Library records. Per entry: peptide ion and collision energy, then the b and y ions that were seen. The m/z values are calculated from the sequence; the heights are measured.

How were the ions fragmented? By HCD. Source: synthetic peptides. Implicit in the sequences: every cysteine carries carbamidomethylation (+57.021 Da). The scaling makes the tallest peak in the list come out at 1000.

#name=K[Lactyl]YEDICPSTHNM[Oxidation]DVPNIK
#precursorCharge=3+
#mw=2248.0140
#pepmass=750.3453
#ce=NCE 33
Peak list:
[147.113:230] (y1) | [260.197:195] (y2) | [364.187:430] (b2) | [374.240:106] (y3) | [471.293:1000] (y4) |
[493.229:330] (b3) | [542.266:63] (y9^2) | [570.361:317] (y5) | [583.755:30] (b9^2) | [592.790:68] (y10^2) |
[608.256:215] (b4) | [636.306:78] (y11^2) | [684.832:328] (y12^2) | [685.388:48] (y6) | [721.340:62] (b5) |
[832.423:46] (y7) | [946.466:111] (y8) | [1083.525:103] (y9) | [1166.503:28] (b9) | [1184.573:48] (y10) |
[1271.605:34] (y11) | [1368.658:232] (y12)
//

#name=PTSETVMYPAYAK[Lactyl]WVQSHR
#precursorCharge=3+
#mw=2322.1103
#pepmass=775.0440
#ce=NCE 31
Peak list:
[175.119:1000] (y1) | [199.108:270] (b2) | [264.138:6] (y4^2) | [286.140:130] (b3) | [312.178:132] (y2) |
[313.672:27] (y5^2) | [399.210:460] (y3) | [406.712:17] (y6^2) | [415.182:238] (b4) | [506.770:52] (y7^2) |
[516.230:134] (b5) | [527.268:340] (y4) | [542.288:44] (y8^2) | [615.298:145] (b6) | [623.820:90] (y9^2) |
[626.337:500] (y5) | [707.865:509] (y11^2) | [746.339:193] (b7) | [789.397:176] (y12^2) | [812.416:472] (y6) |
[854.917:132] (y13^2) | [904.451:37] (y14^2) | [909.402:143] (b8) | [954.975:23] (y15^2) | [1006.477:66] (b17^2) |
[1012.532:279] (y7) | [1019.496:24] (y16^2) | [1077.492:102] (b10) | [1083.569:305] (y8) | [1113.536:18] (y18^2) |
[1240.555:6] (b11) | [1246.633:36] (y9) | [1311.593:25] (b12) | [1317.670:77] (y10) | [1414.723:349] (y11) |
[1577.786:97] (y12) | [1708.826:8] (y13)
//

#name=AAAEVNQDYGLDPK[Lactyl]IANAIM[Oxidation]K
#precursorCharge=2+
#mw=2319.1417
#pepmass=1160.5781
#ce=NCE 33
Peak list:
[143.081:266] (b2) | [147.113:75] (y1) | [214.119:392] (b3) | [294.148:465] (y2) | [343.161:679] (b4) |
[407.232:179] (y3) | [442.230:206] (b5) | [478.269:172] (y4) | [556.273:81] (b6) | [592.312:294] (y5) |
[663.349:629] (y6) | [684.331:87] (b7) | [776.433:170] (y7) | [799.358:94] (b8) | [962.421:71] (b9) |
[976.550:41] (y8) | [1073.602:1000] (y9) | [1188.629:270] (y10) | [1247.554:43] (b12) | [1301.713:50] (y11) |
[1358.735:267] (y12) | [1521.798:126] (y13) | [1636.825:86] (y14) | [1878.927:65] (y16)
//

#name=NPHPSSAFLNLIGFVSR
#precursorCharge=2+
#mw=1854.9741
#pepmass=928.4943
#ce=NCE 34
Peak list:
[175.119:249] (y1) | [212.103:33] (b2) | [262.151:27] (y2) | [349.162:186] (b3) | [361.219:18] (y3) |
[508.288:24] (y4) | [565.309:116] (y5) | [662.375:17] (y12^2) | [678.393:75] (y6) | [754.417:55] (y14^2) |
[791.477:53] (y7) | [822.946:142] (y15^2) | [905.520:115] (y8) | [1018.604:127] (y9) | [1165.673:106] (y10) |
[1236.710:58] (y11) | [1323.742:428] (y12) | [1410.774:352] (y13) | [1507.827:1000] (y14) | [1644.886:62] (y15)
//

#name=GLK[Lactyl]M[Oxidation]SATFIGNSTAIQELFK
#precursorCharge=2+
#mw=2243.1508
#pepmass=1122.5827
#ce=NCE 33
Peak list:
[147.113:110] (y1) | [171.113:82] (b2) | [294.181:301] (y2) | [371.229:860] (b3) | [407.265:188] (y3) |
[518.264:202] (b4) | [536.308:315] (y4) | [605.296:54] (b5) | [664.366:477] (y5) | [676.333:67] (b6) |
[777.381:42] (b7) | [777.451:323] (y6) | [848.488:240] (y7) | [924.450:34] (b8) | [949.535:141] (y8) |
[1036.567:223] (y9) | [1150.610:123] (y10) | [1207.632:1000] (y11) | [1320.716:429] (y12) | [1467.784:332] (y13) |
[1568.832:300] (y14) | [1639.869:127] (y15) | [1726.901:106] (y16) | [1873.936:30] (y17)
//

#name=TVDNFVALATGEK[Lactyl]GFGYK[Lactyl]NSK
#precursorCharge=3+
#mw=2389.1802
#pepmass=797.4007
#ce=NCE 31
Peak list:
[147.113:583] (y1) | [201.123:418] (b2) | [234.145:162] (y2) | [316.150:319] (b3) | [348.188:387] (y3) |
[430.193:141] (b4) | [548.304:353] (y4) | [577.262:240] (b5) | [586.801:23] (y9^2) | [651.322:147] (y10^2) |
[676.330:16] (b6) | [711.367:53] (y5) | [730.357:206] (y12^2) | [768.389:1000] (y6) | [915.457:161] (y7) |
[972.479:660] (y8) | [1032.536:71] (b10) | [1089.557:18] (b11) | [1172.595:179] (y9) | [1218.600:187] (b12) |
[1358.659:70] (y11) | [1459.706:88] (y12) | [1530.743:119] (y13) | [1813.933:56] (y16)
//

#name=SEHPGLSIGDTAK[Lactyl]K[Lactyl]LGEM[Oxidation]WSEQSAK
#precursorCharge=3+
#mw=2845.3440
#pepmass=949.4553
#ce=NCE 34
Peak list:
[147.113:430] (y1) | [217.082:74] (b2) | [218.150:320] (y2) | [305.182:337] (y3) | [354.141:280] (b3) |
[433.241:308] (y4) | [491.719:63] (y8^2) | [562.283:221] (y5) | [621.299:268] (b6) | [649.315:546] (y6) |
[708.331:216] (b7) | [783.394:108] (b14^2) | [821.415:181] (b8) | [835.394:455] (y7) | [878.437:173] (b9) |
[982.430:283] (y8) | [993.464:273] (b10) | [1094.511:193] (b11) | [1111.472:159] (y9) | [1165.548:480] (b12) |
[1168.494:1000] (y10) | [1281.578:448] (y11) | [1365.664:544] (b13) | [1481.694:185] (y12) | [1565.781:266] (b14) |
[1678.865:97] (b15)
//